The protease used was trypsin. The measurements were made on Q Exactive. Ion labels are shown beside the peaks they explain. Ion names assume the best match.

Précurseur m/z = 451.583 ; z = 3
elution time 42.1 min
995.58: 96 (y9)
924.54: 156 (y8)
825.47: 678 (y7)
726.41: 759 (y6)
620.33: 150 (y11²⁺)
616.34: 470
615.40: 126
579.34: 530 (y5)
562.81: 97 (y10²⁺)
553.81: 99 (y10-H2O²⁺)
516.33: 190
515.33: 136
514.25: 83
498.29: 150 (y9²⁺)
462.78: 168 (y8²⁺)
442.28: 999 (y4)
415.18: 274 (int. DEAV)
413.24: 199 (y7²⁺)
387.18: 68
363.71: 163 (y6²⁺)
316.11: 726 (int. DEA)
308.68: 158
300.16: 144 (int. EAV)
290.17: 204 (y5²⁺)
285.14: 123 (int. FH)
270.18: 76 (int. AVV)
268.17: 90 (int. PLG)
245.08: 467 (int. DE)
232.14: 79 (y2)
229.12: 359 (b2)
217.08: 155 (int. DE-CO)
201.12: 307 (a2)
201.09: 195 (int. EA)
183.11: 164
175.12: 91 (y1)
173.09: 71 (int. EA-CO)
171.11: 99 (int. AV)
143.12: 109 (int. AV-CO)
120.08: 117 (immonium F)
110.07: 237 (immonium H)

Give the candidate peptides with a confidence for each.
1. IDEAVVFHPLGR [99%]